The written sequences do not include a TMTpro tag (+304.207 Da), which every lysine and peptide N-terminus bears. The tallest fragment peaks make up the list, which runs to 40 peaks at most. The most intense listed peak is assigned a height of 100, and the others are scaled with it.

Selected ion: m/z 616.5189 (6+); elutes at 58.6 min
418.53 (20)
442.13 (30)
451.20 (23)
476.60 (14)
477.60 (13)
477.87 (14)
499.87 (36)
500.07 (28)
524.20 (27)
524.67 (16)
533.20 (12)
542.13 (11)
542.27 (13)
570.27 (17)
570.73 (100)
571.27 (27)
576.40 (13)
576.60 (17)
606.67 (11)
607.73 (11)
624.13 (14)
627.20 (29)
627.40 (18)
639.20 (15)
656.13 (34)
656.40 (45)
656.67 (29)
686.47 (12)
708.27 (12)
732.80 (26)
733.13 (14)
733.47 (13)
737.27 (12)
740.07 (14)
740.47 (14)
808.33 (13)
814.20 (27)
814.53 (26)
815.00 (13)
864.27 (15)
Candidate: N(+0.98)GFIQSLKDDPSQSTNVLGEAKK
Estimated probability: 95%
PTMs: deamidation on N1; Molecular formula: C138[13C]28H273N33[15N]8O51; Calculated monoisotopic mass: 3693.0731 Da; Mass error: -0.9 ppm; Cleavages seen: 4 of 22; Protein: Immunoglobulin G-binding protein A (spa, P38507); Position in protein: 123-145
Assigned peaks: 451.20 y1, 570.73 y5(2+), 656.40 y13(3+), 737.27 b4

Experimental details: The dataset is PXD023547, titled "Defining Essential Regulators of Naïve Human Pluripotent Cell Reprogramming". The sample was sourced from Homo sapiens. Sample conditions: material: pluripotent stem cell chromatin; extract: anti-PCGF3+5 chromatin immunoprecipitation (RIME). Proteins were subjected to digestion with trypsin. The peptide ions were fragmented by CID; the mass spectrometer was Orbitrap Fusion Lumos. Fragment masses are of low resolution, good to about 0.5 m/z.